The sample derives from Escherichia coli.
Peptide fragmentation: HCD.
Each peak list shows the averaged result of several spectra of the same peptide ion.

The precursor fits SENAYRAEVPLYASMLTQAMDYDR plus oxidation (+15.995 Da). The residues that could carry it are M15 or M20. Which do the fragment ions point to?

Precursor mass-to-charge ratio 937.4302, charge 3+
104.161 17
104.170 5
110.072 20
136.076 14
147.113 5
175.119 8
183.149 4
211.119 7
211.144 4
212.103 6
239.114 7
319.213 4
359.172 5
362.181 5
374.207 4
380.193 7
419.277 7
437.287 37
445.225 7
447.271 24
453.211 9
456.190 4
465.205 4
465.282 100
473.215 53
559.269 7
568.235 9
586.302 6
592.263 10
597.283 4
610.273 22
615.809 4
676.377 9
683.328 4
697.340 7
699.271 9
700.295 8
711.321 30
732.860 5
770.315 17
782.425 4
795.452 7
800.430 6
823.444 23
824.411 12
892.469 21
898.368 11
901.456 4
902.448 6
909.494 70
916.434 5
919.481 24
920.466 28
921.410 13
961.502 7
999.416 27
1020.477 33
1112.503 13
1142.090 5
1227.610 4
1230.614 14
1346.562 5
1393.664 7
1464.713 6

The site is M15, that is, SENAYRAEVPLYASM(ox)LTQAMDYDR. M15 accounts for y6 at 770.315, y8 at 999.416 and y9 at 1112.503, which M20 cannot do.

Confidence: very strong, 99%
Fragment annotation: 175.119 y1; 453.211 y3; 568.235 y4; 699.271 y5; 770.315 y6; 898.368 y7; 999.416 y8; 1112.503 y9; 1346.562 y11; 921.410 b8; 1020.477 b9; 559.269 b10^2; 1230.614 b11; 615.809 b11^2; 1393.664 b12; 697.340 b12^2; 1464.713 b13; 732.860 b13^2; 700.295 y12-18^2; 374.207 int. PLY; 136.076 imm Y